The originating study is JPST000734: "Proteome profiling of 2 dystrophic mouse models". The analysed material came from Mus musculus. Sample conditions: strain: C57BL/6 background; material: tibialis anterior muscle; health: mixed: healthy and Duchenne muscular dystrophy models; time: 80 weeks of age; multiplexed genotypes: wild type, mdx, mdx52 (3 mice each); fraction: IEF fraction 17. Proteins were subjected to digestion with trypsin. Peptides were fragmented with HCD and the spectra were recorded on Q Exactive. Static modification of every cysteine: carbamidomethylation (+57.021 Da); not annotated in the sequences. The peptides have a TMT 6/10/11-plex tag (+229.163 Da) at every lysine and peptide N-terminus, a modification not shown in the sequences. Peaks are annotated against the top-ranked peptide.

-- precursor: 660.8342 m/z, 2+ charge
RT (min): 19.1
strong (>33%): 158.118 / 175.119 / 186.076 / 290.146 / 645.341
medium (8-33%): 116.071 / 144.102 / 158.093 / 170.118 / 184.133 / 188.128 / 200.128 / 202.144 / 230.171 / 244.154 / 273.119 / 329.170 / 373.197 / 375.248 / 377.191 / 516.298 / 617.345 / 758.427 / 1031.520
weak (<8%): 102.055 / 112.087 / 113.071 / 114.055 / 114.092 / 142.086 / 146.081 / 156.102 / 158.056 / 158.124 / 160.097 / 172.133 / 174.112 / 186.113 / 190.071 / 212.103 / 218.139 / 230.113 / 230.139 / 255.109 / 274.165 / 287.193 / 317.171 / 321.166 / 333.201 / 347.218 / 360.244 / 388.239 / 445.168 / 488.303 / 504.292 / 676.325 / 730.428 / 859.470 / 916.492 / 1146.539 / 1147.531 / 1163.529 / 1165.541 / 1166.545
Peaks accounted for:
ion	m/z
y1 +R	175.119
y2 +D	290.146
y6	676.325
b1 +G	287.193
b2 +T	388.239
b3 +Q	516.298
b4 +E	645.341
b5 +I	758.427
b6 +T	859.470
b7 +G	916.492
b8 +D	1031.520
b9 +D	1146.539
y1-NH3	158.093
y2-NH3	273.119
y4-NH3	445.168
a2	360.244
a3	488.303
a4	617.345
a5	730.428
int TQ-H2O	212.103
int TQ	230.113
E immonium	102.055
R-NH3 immonium	112.087
tag ion	230.171
Best hit: GTQEITGDDR (confidence 99%)
Modified residues: only the fixed ones | Theoretical neutral mass: 1319.6520 Da | Backbone bonds with an ion: 9 of 9 | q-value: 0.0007 | Protein match: Titin (Ttn, A2ASS6) | Protein positions: 13664-13673 | Organism: Mus musculus | Observed mass: 1319.654 Da | Residues whose order the peaks leave open: none